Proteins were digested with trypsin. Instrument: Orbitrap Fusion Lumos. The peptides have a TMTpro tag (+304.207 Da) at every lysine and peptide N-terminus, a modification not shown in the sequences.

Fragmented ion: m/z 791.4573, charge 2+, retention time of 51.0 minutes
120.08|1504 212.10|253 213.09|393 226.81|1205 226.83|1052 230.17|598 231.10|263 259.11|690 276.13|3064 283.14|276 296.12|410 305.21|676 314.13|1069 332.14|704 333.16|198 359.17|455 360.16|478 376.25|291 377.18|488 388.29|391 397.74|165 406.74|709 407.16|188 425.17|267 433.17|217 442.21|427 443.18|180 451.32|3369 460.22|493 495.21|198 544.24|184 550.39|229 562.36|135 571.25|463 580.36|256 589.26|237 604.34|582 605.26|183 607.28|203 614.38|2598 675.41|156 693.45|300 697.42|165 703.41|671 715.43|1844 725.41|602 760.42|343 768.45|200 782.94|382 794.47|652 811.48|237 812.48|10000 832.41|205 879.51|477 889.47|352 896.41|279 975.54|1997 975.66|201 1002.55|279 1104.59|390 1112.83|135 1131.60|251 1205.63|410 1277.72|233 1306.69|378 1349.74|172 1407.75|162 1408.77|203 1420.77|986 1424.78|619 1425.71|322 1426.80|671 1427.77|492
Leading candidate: ANNVGELEK, 0.99
PTMs: only the fixed ones | Calculated monoisotopic mass: 1580.9019 Da | Bonds covered: 7 of 8 | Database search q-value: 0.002 | Neutral mass: 1580.900 Da | Order not shown by the fragments: none
Peak assignments:
451.32 y1 +K
580.36 y2 +E
693.45 y3 +L
879.51 y5 +GE
376.25 b1 +A
604.34 b3 +NN
703.41 b4 +V
760.42 b5 +G
889.47 b6 +E
1002.55 b7 +L
1131.60 b8 +E
675.41 a4
782.94 prec-NH3++
305.21 whole tag